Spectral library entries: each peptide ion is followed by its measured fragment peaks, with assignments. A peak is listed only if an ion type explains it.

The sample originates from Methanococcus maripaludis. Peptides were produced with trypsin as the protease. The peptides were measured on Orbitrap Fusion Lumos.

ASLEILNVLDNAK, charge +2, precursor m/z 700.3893
147.111|88 [y1]
159.075|85 [b2]
200.137|132 [y2-H2O]
201.122|127 [y2-NH3]
214.118|90 [internal NV]
215.138|573 [internal LE-CO]
218.149|92 [y2]
228.133|180 [internal LN]
243.132|730 [internal LE]
254.148|611 [b3-H2O]
272.159|120 [b3]
315.165|87 [y3-NH3]
327.202|112 [internal LNV]
332.191|235 [y3]
356.217|138 [internal LEI]
373.206|155 [a4]
383.191|131 [b4-H2O]
401.201|537 [b4]
447.218|430 [y4]
496.274|93 [b5-H2O]
514.283|207 [b5]
560.302|471 [y5]
659.370|231 [y6]
773.411|739 [y7]
886.494|999 [y8]
999.578|547 [y9]
1128.618|336 [y10]
Confidence: firm

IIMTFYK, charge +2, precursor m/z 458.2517
84.080|55 [immonium K-NH3]
86.096|999 [immonium L/I]
104.052|17 [immonium M]
120.080|144 [immonium F]
129.101|120 [y1-H2O]
130.085|70 [y1-NH3]
136.075|74 [immonium Y]
147.112|148 [y1]
199.180|682 [a2]
205.099|23 [internal MT-CO]
215.084|95 [internal MT-H2O]
217.136|43 [internal IM-CO]
221.128|43 [internal TF-CO]
227.174|148 [b2]
233.094|52 [internal MT]
245.130|27 [internal IM]
249.122|52 [internal TF]
283.143|74 [internal FY-CO]
292.164|42 [y2-H2O]
310.175|284 [y2]
311.137|18 [internal FY]
328.166|27 [internal IMT-H2O]
346.177|36 [internal IMT]
362.152|184 [internal MTF-H2O]
380.162|55 [internal MTF]
412.183|17 [internal TFY]
543.226|18 [internal MTFY]
558.289|139 [y4]
671.317|43 [y5-H2O]
689.328|468 [y5]
802.410|177 [y6]
Confidence: firm

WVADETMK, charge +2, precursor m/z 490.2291
84.045|46 [immonium E-H2O]
84.080|129 [immonium K-NH3]
104.052|61 [immonium M]
129.101|290 [y1-H2O]
130.085|131 [y1-NH3]
147.112|270 [y1]
159.076|95 [internal AD-CO]
159.091|748 [immonium W]
171.111|42 [internal VA]
187.069|51 [internal AD]
245.074|44 [internal DE]
258.159|949 [a2]
278.152|202 [y2]
286.153|121 [b2]
316.114|69 [internal ADE]
346.123|41 [internal DET]
379.200|195 [y3]
417.158|122 [internal ADET]
472.215|60 [b4]
481.718|63 [precursor-NH3++]
508.245|146 [y4]
623.274|124 [y5]
676.295|53 [y6-H2O]
694.306|999 [y6]
793.374|417 [y7]
Confidence: firm

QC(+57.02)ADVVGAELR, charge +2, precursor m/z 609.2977
86.096|417 [immonium L/I]
101.071|115 [a1]
102.054|134 [immonium E]
129.065|247 [internal GA]
175.118|872 [y1]
187.107|454 [internal DV-CO]
215.102|144 [internal DV]
271.083|156 [b2-H2O]
271.176|126 [y2-NH3]
272.069|442 [b2-NH3]
288.202|529 [y2]
343.107|181 [b3-NH3]
458.135|560 [b4-NH3]
488.277|133 [y4]
545.300|999 [y5]
557.203|135 [b5-NH3]
600.296|620 [precursor-H2O++]
600.797|845 [precursor-NH3++]
644.372|932 [y6]
743.438|501 [y7]
858.468|488 [y8]
929.505|621 [y9]
1089.525|169 [y10]
Confidence: firm

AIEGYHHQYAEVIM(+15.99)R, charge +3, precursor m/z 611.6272
110.071|118 [immonium H]
136.075|76 [immonium Y]
157.133|999 [a2]
175.118|75 [y1]
185.128|177 [b2]
358.151|53 [internal GYH]
371.240|39 [y3-CH4SO]
435.238|47 [y3]
470.307|76 [y4-CH4SO]
487.193|63 [internal EGYH]
534.307|49 [y4]
599.351|74 [y5-CH4SO]
650.313|32 [y10++]
663.349|60 [y5]
670.387|110 [y6-CH4SO]
728.357|41 [y12-CH4SO++]
734.384|54 [y6]
760.356|36 [y12++]
792.880|55 [y13-CH4SO++]
808.372|41 [b7]
824.878|58 [y13++]
833.448|111 [y7-CH4SO]
897.446|59 [y7]
961.508|112 [y8-CH4SO]
1025.502|46 [y8]
1098.561|105 [y9-CH4SO]
1162.562|42 [y9]
Confidence: firm

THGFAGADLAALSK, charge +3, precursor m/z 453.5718
110.071|71 [immonium H]
120.080|98 [immonium F]
129.065|53 [internal AG]
129.101|205 [y1-H2O]
130.086|97 [y1-NH3]
147.112|238 [y1]
157.133|140 [internal LA-CO]
185.128|123 [internal LA]
195.087|154 [internal HG]
201.122|412 [y4-NH3++]
216.133|149 [y2-H2O]
229.117|122 [internal DL]
234.144|670 [y2]
239.111|387 [b2]
244.092|69 [internal GAD]
256.165|163 [internal LAA]
296.134|224 [b3]
300.154|144 [internal ADL]
315.128|62 [internal AGAD]
343.196|78 [internal AALS]
347.228|290 [y3]
371.191|113 [internal ADLA]
415.208|114 [a4]
418.265|554 [y4]
443.202|165 [b4]
489.302|999 [y5]
514.238|180 [b5]
543.266|76 [a6]
553.250|114 [b6-H2O]
571.260|495 [b6]
602.385|265 [y6]
614.302|79 [a7]
624.287|58 [b7-H2O]
642.296|253 [b7]
717.410|217 [y7]
757.322|761 [b8]
870.408|92 [b9]
Confidence: firm